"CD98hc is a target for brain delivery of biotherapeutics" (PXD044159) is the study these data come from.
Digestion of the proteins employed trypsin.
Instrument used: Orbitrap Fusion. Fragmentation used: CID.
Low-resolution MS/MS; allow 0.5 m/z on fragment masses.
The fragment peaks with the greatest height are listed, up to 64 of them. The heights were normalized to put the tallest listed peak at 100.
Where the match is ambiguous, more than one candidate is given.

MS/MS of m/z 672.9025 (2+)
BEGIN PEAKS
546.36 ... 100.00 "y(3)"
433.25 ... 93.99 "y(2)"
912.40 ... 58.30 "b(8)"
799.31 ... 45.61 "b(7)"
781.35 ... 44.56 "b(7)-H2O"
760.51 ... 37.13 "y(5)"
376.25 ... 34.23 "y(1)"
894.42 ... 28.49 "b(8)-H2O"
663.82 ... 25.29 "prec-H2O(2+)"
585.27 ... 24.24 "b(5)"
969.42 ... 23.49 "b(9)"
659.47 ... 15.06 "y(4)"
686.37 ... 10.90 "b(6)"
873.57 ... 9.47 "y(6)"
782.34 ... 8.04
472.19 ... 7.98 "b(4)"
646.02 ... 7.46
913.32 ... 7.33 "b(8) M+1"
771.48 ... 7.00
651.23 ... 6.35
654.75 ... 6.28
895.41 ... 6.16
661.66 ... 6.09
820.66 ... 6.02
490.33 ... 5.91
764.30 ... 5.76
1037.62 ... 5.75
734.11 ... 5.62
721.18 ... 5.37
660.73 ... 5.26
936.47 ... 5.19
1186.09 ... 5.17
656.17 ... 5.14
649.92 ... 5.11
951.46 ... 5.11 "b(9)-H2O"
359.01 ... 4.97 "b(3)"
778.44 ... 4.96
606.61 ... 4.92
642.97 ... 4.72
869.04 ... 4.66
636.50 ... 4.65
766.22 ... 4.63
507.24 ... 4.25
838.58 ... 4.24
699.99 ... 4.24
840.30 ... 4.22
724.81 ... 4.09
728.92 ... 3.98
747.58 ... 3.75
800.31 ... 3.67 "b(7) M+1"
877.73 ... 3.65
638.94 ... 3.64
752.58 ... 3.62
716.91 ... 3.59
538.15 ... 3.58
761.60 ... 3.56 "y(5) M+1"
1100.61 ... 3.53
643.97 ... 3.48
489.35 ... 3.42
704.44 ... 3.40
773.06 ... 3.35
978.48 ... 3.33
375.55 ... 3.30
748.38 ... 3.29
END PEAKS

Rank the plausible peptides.
DQDLITIIGK[TMT6plex]
Posterior probability: 99%

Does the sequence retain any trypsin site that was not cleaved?
The peptide contains none.

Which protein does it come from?
Vigilin (HDLBP, Q00341), residues 770 to 779.

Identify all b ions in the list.
b3, b4, b5, b6, b7, b8 and b9.